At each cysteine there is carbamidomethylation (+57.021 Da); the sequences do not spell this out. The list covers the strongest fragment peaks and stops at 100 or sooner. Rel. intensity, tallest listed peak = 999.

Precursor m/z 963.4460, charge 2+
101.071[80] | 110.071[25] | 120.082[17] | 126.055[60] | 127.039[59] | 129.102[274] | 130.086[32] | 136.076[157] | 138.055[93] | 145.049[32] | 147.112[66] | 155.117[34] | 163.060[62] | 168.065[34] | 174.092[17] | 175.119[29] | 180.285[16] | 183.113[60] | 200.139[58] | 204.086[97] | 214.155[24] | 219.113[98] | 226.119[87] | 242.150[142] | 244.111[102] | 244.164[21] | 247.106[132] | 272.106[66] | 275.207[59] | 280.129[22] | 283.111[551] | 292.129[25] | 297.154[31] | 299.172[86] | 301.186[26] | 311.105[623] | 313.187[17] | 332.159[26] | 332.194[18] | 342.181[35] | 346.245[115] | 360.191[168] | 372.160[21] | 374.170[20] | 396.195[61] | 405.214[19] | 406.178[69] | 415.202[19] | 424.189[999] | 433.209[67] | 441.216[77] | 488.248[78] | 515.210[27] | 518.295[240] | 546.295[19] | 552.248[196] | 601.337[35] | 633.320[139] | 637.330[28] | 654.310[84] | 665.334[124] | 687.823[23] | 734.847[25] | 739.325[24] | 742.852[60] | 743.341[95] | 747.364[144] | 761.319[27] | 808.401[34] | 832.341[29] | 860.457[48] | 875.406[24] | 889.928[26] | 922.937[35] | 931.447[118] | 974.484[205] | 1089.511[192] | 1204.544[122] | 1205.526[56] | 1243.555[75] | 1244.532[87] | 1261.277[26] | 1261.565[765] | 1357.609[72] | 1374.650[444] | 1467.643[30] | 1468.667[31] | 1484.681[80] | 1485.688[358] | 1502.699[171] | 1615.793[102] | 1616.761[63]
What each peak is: 101.07 [imm Q], 129.10 [y1-H2O], 130.09 [y1-NH3], 136.08 [imm Y], 147.11 [y1], 200.14 [int(AK)], 214.16 [int(IQ-CO)], 242.15 [int(IQ)], 247.11 [b2-CH4SO], 275.21 [y2], 283.11 [a2], 299.17 [int(QLG)], 311.11 [b2], 346.25 [y3], 360.19 [b3-CH4SO], 396.20 [a3], 405.21 [int(YIQ)], 406.18 [b3-H2O], 424.19 [b3], 488.25 [b4-CH4SO], 518.30 [y5], 552.25 [b4], 601.34 [b5-CH4SO], 633.32 [y6], 665.33 [b5], 687.82 [y13^2], 742.85 [y14-H2O^2], 743.34 [y14-NH3^2], 747.36 [y7], 808.40 [y15^2], 860.46 [y8], 889.93 [y16^2], 931.45 [precursor-CH4SO^2], 974.48 [y9], 1089.51 [y10], 1204.54 [y11], 1243.56 [y12-H2O], 1244.53 [y12-NH3], 1261.57 [y12], 1357.61 [y13-NH3], 1374.65 [y13], 1484.68 [y14-H2O], 1485.69 [y14-NH3], 1502.70 [y14], 1615.79 [y15]
Interpretation: M[+15.9949]YIQLGDDNLNDGDAKK
Match confidence: 99%
Molecular formula: C80H128N22O31S; Precursor mass error: -3.2 ppm; Bonds covered: 15 of 16; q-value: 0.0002; Species: Aedes aegypti

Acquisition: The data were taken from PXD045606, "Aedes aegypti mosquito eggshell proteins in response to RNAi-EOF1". The sample material stems from Aedes aegypti aegypti. Recorded for this sample: material: eggshell from mature ovarian follicles; extract: 6 M guanidine hydrochloride extraction, gel band; time: 4 days after blood meal. Protease: trypsin. Instrument = Q Exactive Plus.